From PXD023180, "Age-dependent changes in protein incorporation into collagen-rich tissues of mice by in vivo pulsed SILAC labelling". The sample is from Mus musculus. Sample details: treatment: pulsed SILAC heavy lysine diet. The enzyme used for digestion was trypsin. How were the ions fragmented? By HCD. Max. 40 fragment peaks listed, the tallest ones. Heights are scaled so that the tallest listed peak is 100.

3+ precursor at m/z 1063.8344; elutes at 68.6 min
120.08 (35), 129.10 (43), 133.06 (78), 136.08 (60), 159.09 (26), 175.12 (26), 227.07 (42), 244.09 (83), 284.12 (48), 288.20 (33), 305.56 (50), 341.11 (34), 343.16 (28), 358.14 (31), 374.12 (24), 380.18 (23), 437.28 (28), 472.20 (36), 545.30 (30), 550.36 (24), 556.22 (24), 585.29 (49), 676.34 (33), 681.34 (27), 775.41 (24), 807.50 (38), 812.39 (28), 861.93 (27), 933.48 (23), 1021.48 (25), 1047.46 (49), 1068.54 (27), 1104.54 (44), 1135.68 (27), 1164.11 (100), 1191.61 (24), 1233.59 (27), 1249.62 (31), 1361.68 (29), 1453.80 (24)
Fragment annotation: y1 +R = 175.12; y2 +L = 288.20; y5 +GAE = 545.30; y6 +M = 676.34; y7 +V = 775.41; y9 +GT = 933.48; y11 +GN = 1104.54; y12 +E = 1233.59; y13 +K = 1361.68; y13^2 = 681.34; y15^2 +FD = 812.39; y16^2 +V = 861.93; b2 +DQ = 244.09; b4 +GG = 358.14; b2-NH3 = 227.07; b4-NH3 = 341.11; F immonium = 120.08; Y immonium = 136.08
Call: DQGGYEDFVEGLR(cit)VFDKEGNGTVMGAELR
Reliability: doubtful, 35%
Close rivals: something else (leaning, 65%)
Measured neutral mass: 3188.481 Da